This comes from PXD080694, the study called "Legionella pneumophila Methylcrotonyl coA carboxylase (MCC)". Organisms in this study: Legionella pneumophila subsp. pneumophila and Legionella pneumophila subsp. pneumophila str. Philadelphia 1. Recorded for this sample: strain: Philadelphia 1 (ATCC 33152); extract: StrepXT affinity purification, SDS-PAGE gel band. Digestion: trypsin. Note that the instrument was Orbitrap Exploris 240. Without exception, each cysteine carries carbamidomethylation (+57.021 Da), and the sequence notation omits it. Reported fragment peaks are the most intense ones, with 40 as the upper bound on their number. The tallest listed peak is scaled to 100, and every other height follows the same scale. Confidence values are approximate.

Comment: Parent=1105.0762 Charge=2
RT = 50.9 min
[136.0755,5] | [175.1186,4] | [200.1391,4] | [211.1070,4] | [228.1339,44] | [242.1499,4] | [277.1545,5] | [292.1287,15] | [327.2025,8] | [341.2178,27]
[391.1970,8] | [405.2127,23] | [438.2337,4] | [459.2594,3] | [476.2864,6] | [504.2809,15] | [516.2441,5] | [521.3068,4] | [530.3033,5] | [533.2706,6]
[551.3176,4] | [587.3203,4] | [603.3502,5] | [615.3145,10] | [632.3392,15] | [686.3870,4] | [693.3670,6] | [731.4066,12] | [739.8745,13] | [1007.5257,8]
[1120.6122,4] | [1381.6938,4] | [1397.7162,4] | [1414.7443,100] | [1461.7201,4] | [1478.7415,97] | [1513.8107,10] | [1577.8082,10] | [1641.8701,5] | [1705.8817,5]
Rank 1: VQLYQVPGGM[+15.9949]ISNLYNQLR
How sure: very high
Mass error: +0.8 ppm
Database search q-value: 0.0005
Protein: Oxaloacetate decarboxylase alpha subunit (lpg0466, Q5ZYA6)
Organism: Legionella pneumophila
Precursor neutral mass: 2208.138 Da
Order not shown by the fragments: V1-Q2, G8-M10, S12-L14, N16-L18
Assignments:
[136.0755,5] [imm(Y)] | [175.1186,4] [y(1)] | [200.1391,4] [a(2)] | [211.1070,4] [b(2)-NH3] | [228.1339,44] [b(2)] | [242.1499,4] [int QL] | [277.1545,5] [int LY] | [292.1287,15] [int YQ] | [327.2025,8] [unassigned] | [341.2178,27] [b(3)]
[391.1970,8] [int YQV] | [405.2127,23] [int QLY] | [438.2337,4] [unassigned] | [459.2594,3] [unassigned] | [476.2864,6] [a(4)] | [504.2809,15] [b(4)] | [516.2441,5] [unassigned] | [521.3068,4] [unassigned] | [530.3033,5] [y(4)] | [533.2706,6] [int QLYQ]
[551.3176,4] [unassigned] | [587.3203,4] [unassigned] | [603.3502,5] [unassigned] | [615.3145,10] [b(5)-NH3] | [632.3392,15] [b(5)] | [686.3870,4] [unassigned] | [693.3670,6] [y(5)] | [731.4066,12] [b(6)] | [739.8745,13] [y(13)++] | [1007.5257,8] [y(8)]
[1120.6122,4] [y(9)] | [1381.6938,4] [y(12)] | [1397.7162,4] [unassigned] | [1414.7443,100] [y(13)-CH4SO] | [1461.7201,4] [y(13)-NH3] | [1478.7415,97] [y(13)] | [1513.8107,10] [y(14)-CH4SO] | [1577.8082,10] [y(14)] | [1641.8701,5] [y(15)-CH4SO] | [1705.8817,5] [y(15)]